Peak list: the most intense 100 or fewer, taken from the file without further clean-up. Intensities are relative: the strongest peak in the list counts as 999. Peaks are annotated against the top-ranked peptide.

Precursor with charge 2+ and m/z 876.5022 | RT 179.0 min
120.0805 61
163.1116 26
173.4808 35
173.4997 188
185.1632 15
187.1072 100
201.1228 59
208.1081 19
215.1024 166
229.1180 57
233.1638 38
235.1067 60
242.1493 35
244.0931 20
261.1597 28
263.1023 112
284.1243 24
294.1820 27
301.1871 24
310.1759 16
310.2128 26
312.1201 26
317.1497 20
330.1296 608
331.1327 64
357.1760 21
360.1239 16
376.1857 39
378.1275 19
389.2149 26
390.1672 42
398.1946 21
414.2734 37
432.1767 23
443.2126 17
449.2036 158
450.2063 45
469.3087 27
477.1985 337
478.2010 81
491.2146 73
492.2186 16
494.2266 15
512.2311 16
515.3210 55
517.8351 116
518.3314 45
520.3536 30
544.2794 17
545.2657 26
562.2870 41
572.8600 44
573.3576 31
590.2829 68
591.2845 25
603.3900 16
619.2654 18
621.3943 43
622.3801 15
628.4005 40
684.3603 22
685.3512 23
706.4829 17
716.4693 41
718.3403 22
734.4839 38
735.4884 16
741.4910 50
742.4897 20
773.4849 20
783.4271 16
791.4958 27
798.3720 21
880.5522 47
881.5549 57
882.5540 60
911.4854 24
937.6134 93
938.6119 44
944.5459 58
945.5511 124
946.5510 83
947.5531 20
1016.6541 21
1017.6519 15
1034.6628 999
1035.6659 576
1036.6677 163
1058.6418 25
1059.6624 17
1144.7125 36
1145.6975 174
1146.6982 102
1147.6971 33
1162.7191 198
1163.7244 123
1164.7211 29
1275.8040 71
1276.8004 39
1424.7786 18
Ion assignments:
- Imm-F, 120.08
- a(2)+, 187.11
- b(2)+, 215.10
- int(FI-CO), 233.16
- int(DF-CO), 235.11
- int(IQ), 242.15
- int(FI), 261.16
- int(DF), 263.10
- int(PPV), 294.18
- y(3)+, 301.19
- int(PVL), 310.21
- b(3)-H2O+, 312.12
- b(3)+, 330.13
- b(3)+ 13C, 331.13
- int(DFI), 376.19
- y(4)+, 414.27
- a(4)+, 449.20
- a(4)+ 13C, 450.21
- y(9)++, 469.31
- b(4)+, 477.20
- b(4)+ 13C, 478.20
- y(5)+, 515.32
- y(10)++, 517.84
- int(PPVLL), 520.35
- a(5)+, 562.29
- y(11)-H2O++, 572.86
- y(11)-H2O++ 13C, 573.36
- b(5)+, 590.28
- b(5)+ 13C, 591.28
- int(PPVLLT), 621.39
- y(6)+, 628.40
- b(6)+, 718.34
- y(7)+, 741.49
- y(7)+ 13C, 742.49
- b(7)-NH3+, 798.37
- y(9)+, 937.61
- y(9)+ 13C, 938.61
- y(10)-H2O+, 1016.65
- y(10)-H2O+ 13C, 1017.65
- y(10)+, 1034.66
- y(10)+ 13C, 1035.67
- y(10)+ 13C2, 1036.67
- y(11)-H2O+, 1144.71
- y(11)-NH3+, 1145.70
- y(11)-NH3+ 13C, 1146.70
- y(11)-NH3+ 13C2, 1147.70
- y(11)+, 1162.72
- y(11)+ 13C, 1163.72
- y(11)+ 13C2, 1164.72
- y(12)+, 1275.80
- y(12)+ 13C, 1276.80
What it could be: {"DVDFIQPPVLLTLGPK": "99%"}
Modifications: none
Formula: C83H134N18O23
Precursor mass error: +1.7 ppm
Intensity explained: 76%
Backbone bonds with an ion: 11 of 15
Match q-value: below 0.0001
Taxon: Mus musculus

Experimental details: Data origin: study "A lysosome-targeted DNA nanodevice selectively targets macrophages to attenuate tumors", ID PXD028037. Sample organism: Mus musculus. Cells lysed in 4% sodium deoxycholate, reduced with DTT, alkylated with iodoacetamide, trypsin digested overnight, SDC removed by TFA precipitation, desalted on Oasis HLB µElution plate; LC-MS/MS on Orbitrap Fusion Lumos. Protease for the digest: trypsin. Fragmentation was carried out by HCD, with Orbitrap Fusion Lumos as the instrument.